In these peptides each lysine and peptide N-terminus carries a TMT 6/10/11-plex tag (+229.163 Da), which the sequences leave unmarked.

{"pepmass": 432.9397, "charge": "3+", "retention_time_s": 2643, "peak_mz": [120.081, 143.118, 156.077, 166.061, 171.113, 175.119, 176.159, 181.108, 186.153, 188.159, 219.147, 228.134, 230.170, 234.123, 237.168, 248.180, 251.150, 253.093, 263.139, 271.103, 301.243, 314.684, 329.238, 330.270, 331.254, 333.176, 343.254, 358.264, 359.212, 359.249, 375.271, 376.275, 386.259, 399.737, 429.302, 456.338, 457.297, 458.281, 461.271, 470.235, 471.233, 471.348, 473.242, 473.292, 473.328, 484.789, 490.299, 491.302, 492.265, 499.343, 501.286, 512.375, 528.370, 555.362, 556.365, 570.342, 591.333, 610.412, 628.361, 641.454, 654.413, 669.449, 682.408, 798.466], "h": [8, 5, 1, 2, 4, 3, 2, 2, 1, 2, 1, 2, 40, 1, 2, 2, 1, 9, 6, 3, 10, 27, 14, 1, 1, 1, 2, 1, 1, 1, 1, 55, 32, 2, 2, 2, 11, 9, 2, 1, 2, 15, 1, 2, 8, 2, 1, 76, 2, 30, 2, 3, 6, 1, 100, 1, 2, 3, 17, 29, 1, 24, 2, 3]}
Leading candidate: VGLGLHDK, firm, 99%
Precursor error: +0.4 ppm | Explained intensity: 84% | Bond coverage: 7 of 7 | Observed mass: 1295.797 Da | Residues the ladder does not order: none
Peak labels:
GL-CO internal 143.118
GL internal 171.113
GLG internal 228.134
intact tag 230.170
LH internal 251.150
HD internal 253.093
a1 301.243
y3 2+ 314.684
b1 329.238
a2 358.264
y1-NH3 359.249
y1 376.275
b2 386.259
y5 2+ 399.737
b7 2+ 461.271
a3 471.348
y2-H2O 473.292
y7 2+ 484.789
y2 491.302
b3 499.343
a4 528.370
b4 556.365
y3 628.361
a5 641.454
b5 669.449
y5 798.466

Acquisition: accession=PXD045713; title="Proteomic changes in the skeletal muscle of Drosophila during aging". The origin of the sample is Drosophila melanogaster. Sample details: run type: fraction series; strain: w1118; material: thorax (skeletal muscle), male; mixed conditions: age 1 week and 8 weeks; fraction: 1. The protease here was trypsin. Setup: Orbitrap Fusion, HCD.